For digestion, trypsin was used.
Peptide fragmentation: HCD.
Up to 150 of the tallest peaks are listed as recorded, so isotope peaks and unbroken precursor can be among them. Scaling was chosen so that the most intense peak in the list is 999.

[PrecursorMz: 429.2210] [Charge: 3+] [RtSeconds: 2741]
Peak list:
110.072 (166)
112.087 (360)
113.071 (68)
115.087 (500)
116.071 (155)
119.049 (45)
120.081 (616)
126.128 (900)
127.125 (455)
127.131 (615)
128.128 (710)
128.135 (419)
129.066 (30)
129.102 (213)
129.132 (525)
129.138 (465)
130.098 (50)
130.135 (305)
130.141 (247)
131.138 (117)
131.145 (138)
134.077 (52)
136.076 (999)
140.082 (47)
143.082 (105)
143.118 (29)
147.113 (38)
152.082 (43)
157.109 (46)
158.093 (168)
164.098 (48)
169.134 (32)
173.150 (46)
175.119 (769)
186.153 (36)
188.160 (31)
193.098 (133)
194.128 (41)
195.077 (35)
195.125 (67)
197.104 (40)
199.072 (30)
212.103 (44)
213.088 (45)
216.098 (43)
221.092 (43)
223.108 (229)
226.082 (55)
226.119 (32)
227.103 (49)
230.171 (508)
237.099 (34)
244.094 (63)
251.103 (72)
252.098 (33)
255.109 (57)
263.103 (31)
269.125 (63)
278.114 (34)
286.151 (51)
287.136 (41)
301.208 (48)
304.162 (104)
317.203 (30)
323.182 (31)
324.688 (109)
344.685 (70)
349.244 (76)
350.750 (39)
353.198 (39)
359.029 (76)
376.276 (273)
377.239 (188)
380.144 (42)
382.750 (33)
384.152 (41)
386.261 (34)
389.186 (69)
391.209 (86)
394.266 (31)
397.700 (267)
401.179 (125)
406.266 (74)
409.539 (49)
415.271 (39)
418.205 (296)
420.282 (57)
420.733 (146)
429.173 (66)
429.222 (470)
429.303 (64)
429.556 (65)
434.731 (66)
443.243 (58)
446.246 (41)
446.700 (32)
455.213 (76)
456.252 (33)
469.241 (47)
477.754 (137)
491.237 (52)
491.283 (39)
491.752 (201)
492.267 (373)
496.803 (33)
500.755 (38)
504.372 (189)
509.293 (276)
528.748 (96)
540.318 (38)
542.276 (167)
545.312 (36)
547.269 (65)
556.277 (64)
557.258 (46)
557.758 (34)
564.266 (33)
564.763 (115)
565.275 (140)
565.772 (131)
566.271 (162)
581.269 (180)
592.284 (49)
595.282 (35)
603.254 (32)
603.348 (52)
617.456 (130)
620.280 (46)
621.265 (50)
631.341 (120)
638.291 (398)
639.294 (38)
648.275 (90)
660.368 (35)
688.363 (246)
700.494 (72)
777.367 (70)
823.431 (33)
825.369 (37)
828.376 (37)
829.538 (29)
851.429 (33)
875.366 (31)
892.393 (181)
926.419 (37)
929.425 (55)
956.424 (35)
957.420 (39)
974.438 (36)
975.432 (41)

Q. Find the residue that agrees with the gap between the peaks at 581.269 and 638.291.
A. The gap equals 57.022 and corresponds to glycine (G), which has a residue mass of 57.021.

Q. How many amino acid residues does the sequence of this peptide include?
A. The peptide is 8 residues long.

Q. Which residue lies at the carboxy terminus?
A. Residue: arginine (R).

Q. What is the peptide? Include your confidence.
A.
1) [+229.1629]-FDRGYNER, probability 0.99

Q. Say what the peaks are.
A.
  175.119 y1
  304.162 y2
  418.205 y3
  581.269 y4
  638.291 y5
  397.700 y6²⁺
  455.213 y7²⁺
  377.239 b1
  492.267 b2
  324.688 b3²⁺
  353.198 b4²⁺
  434.731 b5²⁺
  491.752 b6²⁺
  556.277 b7²⁺
  157.109 y1-H2O
  158.093 y1-NH3
  286.151 y2-H2O
  287.136 y2-NH3
  401.179 y3-NH3
  620.280 y5-H2O
  621.265 y5-NH3
  777.367 y6-NH3
  389.186 y6-NH3²⁺
  892.393 y7-NH3
  446.700 y7-NH3²⁺
  631.341 b3-NH3
  688.363 b4-NH3
  344.685 b4-NH3²⁺
  851.429 b5-NH3
  547.269 b7-H2O²⁺
  349.244 a1
  429.222 parent³⁺
  193.098 int GY-CO
  216.098 int NE-CO
  221.092 int GY
  226.082 int NE-H2O
  244.094 int NE
  278.114 int YN
  491.237 int RGYN
  112.087 imm. R-NH3
  120.081 imm. F
  136.076 imm. Y
  230.171 cleaved tag
  126.128 reporter
  127.125 reporter
  127.131 reporter
  128.128 reporter
  128.135 reporter
  129.132 reporter
  129.138 reporter
  130.135 reporter
  130.141 reporter
  131.138 reporter
  131.145 reporter
  429.556 parent³⁺ iso1
  639.294 y5 iso1

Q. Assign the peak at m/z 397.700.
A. The peak at m/z 397.700 is y6²⁺: the last 6 residues (RGYNER), charge 2+.

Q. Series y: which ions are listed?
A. y1, y2, y3, y4, y5, y6 and y7.